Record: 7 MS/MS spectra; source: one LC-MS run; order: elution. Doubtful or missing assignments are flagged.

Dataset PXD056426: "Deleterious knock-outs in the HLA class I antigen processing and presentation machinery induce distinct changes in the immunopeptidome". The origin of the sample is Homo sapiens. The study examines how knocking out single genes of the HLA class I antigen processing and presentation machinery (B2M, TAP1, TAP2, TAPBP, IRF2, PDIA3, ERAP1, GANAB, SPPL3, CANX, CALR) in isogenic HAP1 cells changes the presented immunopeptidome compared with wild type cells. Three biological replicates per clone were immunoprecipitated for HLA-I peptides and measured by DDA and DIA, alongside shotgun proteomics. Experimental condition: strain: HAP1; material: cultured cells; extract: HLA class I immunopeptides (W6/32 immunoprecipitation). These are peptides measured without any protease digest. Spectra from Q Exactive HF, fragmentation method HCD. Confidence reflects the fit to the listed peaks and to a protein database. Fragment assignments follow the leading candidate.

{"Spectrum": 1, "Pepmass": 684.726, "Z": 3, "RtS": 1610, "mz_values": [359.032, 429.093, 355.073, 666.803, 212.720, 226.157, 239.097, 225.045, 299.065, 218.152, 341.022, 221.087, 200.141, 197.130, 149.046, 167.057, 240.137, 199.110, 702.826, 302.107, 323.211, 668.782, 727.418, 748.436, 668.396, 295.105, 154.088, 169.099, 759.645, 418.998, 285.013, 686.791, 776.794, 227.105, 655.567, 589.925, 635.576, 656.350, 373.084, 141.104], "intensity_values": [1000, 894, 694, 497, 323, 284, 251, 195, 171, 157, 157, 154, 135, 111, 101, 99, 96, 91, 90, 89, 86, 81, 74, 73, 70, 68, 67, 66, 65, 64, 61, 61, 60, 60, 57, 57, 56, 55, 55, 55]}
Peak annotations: no assignments
Candidate peptides: no reliable match

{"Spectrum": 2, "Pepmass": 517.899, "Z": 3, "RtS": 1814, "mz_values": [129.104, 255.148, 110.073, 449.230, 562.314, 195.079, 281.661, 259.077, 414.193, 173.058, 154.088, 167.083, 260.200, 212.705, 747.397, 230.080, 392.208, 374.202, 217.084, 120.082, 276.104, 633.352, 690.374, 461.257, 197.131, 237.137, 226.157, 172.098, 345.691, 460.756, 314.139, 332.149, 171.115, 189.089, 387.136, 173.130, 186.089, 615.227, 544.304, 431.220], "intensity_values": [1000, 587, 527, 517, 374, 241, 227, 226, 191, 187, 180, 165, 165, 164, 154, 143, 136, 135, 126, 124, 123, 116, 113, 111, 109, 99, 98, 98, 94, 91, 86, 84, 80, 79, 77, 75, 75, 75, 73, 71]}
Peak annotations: 255.148 [y(2)]; 110.073 [H immonium]; 449.230 [y(4)]; 562.314 [y(5)]; 281.661 [y(5)²⁺]; 259.077 [b(2)-NH3]; 173.058 [internal-GD]; 747.397 [y(8)]; 230.080 [internal-GGD]; 392.208 [y(3)]; 374.202 [y(8)²⁺]; 276.104 [b(2)]; 633.352 [y(6)]; 690.374 [y(7)]; 237.137 [y(2)-H2O]; 345.691 [y(7)²⁺]; 332.149 [internal-GHH]; 171.115 [internal-LG]; 387.136 [b(3)-NH3]; 186.089 [internal-QG]; 615.227 [b(6)-H2O]; 431.220 [y(4)-H2O]
Candidate peptides:
- QM[Oxidation]QGGDGDGGALGHHV: very high
From protein: Septin-2 (SEPTIN2, Q15019)
Organism: Homo sapiens

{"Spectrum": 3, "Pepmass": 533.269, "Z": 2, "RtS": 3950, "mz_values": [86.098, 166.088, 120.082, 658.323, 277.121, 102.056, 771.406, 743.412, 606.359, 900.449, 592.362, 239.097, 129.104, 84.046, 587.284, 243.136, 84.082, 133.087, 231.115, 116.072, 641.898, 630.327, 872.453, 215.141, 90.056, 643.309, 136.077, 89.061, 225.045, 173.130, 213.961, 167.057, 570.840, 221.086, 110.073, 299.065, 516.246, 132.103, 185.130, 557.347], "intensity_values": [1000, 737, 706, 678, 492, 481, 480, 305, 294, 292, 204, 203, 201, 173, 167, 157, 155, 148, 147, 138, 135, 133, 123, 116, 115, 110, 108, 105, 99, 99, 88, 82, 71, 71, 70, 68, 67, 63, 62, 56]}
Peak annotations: 86.098 [L/I immonium]; 166.088 [y(1)]; 120.082 [F immonium]; 658.323 [b(6)]; 277.121 [y(2)-H2O]; 102.056 [E immonium]; 771.406 [b(7)]; 743.412 [a(7)]; 900.449 [b(8)]; 84.046 [E-H2O immonium]; 587.284 [b(5)]; 243.136 [internal-LE]; 630.327 [a(6)]; 872.453 [a(8)]; 215.141 [internal-LE-CO]; 516.246 [b(4)]; 185.130 [internal-AL]
Candidate peptides:
- RETEAALEF: moderate
- AKEGSNAIEF: very low
More than one peptide fits the precursor and some of the fragments.

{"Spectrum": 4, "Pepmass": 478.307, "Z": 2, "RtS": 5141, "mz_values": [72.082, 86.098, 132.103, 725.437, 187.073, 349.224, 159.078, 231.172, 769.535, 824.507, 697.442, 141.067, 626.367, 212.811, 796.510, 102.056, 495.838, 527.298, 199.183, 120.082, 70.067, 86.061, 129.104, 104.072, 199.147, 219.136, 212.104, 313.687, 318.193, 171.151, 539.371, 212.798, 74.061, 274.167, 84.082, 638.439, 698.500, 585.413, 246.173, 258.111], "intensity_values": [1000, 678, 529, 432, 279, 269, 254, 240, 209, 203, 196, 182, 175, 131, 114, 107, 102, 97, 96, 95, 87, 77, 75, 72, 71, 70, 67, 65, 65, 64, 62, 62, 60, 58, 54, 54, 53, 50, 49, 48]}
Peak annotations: 72.082 [V immonium]; 86.098 [L/I immonium]; 132.103 [y(1)]; 725.437 [b(7)]; 187.073 [b(2)]; 159.078 [a(2)]; 231.172 [y(2)]; 769.535 [y(7)]; 824.507 [b(8)]; 697.442 [a(7)]; 796.510 [a(8)]; 102.056 [a(1)]; 199.147 [internal-VV]; 171.151 [internal-VV-CO]; 698.500 [y(6)]; 585.413 [y(5)]; 258.111 [b(3)]
Candidate peptides:
- EGALVVRVL: low
- EGALVRVVL: very low
Two adjacent residues could be the other way round.

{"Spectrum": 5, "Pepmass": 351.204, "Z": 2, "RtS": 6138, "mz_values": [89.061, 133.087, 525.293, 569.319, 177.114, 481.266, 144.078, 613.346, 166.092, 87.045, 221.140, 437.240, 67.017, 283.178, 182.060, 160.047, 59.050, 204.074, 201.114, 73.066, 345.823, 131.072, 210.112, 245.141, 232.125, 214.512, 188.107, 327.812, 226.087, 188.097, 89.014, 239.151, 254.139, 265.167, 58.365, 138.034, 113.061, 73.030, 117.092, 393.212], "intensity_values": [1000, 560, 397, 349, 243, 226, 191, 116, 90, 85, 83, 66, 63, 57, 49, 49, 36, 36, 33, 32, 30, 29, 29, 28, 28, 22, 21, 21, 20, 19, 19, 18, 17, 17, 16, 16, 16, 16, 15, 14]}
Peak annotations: no assignments
Candidate peptides: no peptide assigned

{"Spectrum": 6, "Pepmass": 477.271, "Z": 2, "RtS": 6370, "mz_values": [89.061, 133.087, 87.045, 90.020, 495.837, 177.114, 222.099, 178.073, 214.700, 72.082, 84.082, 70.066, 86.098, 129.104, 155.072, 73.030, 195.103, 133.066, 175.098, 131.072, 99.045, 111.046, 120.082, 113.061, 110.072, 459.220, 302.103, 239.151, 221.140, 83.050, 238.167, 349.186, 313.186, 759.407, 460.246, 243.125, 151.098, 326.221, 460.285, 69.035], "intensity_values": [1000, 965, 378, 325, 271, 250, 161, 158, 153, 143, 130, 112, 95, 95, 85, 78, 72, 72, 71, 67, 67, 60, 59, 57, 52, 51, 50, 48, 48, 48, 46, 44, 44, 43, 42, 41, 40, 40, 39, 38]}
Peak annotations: no assignments
Candidate peptides: unidentified

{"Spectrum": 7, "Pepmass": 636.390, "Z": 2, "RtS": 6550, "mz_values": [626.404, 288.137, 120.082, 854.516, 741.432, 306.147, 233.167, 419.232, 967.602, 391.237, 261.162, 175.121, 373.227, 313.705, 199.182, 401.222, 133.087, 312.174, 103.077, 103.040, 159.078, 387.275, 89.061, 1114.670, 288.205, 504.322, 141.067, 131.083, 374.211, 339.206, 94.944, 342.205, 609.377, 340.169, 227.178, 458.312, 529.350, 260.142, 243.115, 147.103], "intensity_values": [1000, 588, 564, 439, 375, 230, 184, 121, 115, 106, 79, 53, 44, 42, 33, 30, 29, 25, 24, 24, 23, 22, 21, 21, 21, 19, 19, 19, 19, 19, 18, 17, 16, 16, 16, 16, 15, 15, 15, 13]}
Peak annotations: no assignments
Candidate peptides: unidentified